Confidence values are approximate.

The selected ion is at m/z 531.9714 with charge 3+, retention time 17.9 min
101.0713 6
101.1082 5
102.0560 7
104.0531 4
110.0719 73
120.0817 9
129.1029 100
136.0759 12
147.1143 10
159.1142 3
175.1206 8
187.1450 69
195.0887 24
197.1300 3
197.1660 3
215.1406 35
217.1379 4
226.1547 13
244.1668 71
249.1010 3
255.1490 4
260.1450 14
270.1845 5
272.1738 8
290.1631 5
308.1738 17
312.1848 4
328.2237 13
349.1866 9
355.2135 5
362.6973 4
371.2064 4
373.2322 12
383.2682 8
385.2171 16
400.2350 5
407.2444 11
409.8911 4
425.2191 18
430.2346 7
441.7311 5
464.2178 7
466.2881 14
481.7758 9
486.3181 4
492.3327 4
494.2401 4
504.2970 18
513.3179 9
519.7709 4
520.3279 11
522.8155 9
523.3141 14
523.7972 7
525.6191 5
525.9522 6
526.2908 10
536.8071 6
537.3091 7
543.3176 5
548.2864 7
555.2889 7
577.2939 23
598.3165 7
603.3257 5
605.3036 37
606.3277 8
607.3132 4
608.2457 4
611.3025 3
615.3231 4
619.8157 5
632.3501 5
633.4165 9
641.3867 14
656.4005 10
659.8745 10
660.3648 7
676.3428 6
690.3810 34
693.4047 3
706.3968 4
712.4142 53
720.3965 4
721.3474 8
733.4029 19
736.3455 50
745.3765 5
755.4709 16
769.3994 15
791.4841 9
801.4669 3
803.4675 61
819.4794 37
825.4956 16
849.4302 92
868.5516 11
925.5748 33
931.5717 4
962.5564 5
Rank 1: KFLDQHIAQIQPR (confidence 99%)
Molecular formula: C72H116N22O19
Matched intensity: 21%
Bond coverage: 11 of 12
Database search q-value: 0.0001
Protein match: DNA replication and repair protein RecF (recF, A0A8S0WL47)
Taxon: Acididesulfobacillus acetoxydans
Residues the ladder does not order: D4-Q5
Peak assignments:
m/z 101.0713: imm. Q
m/z 101.1082: a1
m/z 110.0719: imm. H
m/z 120.0817: imm. F
m/z 175.1206: y1
m/z 255.1490: y2-NH3
m/z 272.1738: y2
m/z 400.2350: y3
m/z 481.7758: y8++
m/z 513.3179: y4
m/z 526.2908: parent-NH3+++
m/z 537.3091: y9-NH3++
m/z 603.3257: y10++
m/z 615.3231: b5-NH3
m/z 632.3501: b5
m/z 641.3867: y5
m/z 659.8745: y11++
m/z 712.4142: y6
m/z 733.4029: y12++
m/z 769.3994: b6
m/z 825.4956: y7
m/z 962.5564: y8
Likely interfering peptide: HGIVLLGEPK (2+, m/z 531.83): y1 147.1143, b2 195.0887, y2 244.1668, b3 308.1738, b4 407.2444, y4 430.2346, b5 520.3279, y5 543.3176, b6 633.4165, y6 656.4005, y7 755.4709, b8 819.4794, y8 868.5516, y9 925.5748

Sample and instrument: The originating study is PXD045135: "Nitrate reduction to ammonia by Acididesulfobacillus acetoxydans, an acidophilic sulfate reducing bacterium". The biological source of the sample is Acididesulfobacillus acetoxydans. The digestion used trypsin. The measurements used Orbitrap Exploris 480 as the mass spectrometer and HCD for fragmentation.